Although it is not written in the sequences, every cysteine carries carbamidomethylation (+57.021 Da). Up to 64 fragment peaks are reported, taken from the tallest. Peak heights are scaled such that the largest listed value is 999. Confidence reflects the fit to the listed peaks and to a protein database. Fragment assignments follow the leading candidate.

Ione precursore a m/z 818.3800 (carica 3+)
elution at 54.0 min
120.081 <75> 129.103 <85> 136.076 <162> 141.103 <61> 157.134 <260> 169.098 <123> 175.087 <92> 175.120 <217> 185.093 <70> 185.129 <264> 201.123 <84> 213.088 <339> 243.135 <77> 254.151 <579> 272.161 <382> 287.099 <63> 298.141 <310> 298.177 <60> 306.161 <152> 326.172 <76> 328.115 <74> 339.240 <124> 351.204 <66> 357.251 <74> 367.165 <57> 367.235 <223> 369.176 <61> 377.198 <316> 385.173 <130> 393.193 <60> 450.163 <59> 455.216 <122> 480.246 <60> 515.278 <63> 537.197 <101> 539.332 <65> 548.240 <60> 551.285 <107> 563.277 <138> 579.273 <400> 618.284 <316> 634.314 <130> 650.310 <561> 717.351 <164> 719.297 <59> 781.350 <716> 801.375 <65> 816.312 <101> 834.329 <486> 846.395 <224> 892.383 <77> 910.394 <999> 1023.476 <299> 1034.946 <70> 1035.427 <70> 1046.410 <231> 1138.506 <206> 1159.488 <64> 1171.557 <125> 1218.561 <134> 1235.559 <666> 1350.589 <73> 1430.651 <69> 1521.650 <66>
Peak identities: 175.120 -> y1 +R, 306.161 -> y2 +M, 377.198 -> y3 +A, 563.277 -> y4 +W, 634.314 -> y5 +A, 781.350 -> y6 +M[+15.9949], 910.394 -> y7 +E, 1023.476 -> y8 +I, 1138.506 -> y9 +D, 1235.559 -> y10 +P, 618.284 -> y10^2+, 1350.589 -> y11 +D, 1521.650 -> y13 +GN, 1034.946 -> y18^2+, 185.129 -> b2 +AL, 272.161 -> b3 +S, 1218.561 -> b12, 1430.651 -> b14 +PD, 717.351 -> y6-CH4SO, 846.395 -> y7-CH4SO, 892.383 -> y7-H2O, 1171.557 -> y10-CH4SO, 254.151 -> b3-H2O, 367.235 -> b4-H2O, 157.134 -> a2, 141.103 -> int. PA-CO, 169.098 -> int. PA, 185.093 -> int. DP-CO, 201.123 -> int. LS, 213.088 -> int. DP, 243.135 -> int. IE, 287.099 -> int. GND, 298.141 -> int. PAE, 298.177 -> int. SLP, 326.172 -> int. PDI, 328.115 -> int. DPD, 385.173 -> int. PAES, 450.163 -> int. YGND, 455.216 -> int. PDIE, 548.240 -> int. PAESY, 136.076 -> imm. Y
Peptide candidates:
1. ALSLPAESYGNDPDIEM[+15.9949]AWAMR	very likely, 85%
2. ALSLPAESYGNDPDIEMAWAM[+15.9949]R	long shot, 10%
Positional isomers that this scan does not fully resolve.
Molecular formula: C106H161N27O36S2
Backbone bonds with an ion: 15 of 21
Protein match: Protein PBDC1 (PBDC1, Q9BVG4)
Organism: Homo sapiens

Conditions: The origin of the sample is Homo sapiens. Fragmentation used: HCD.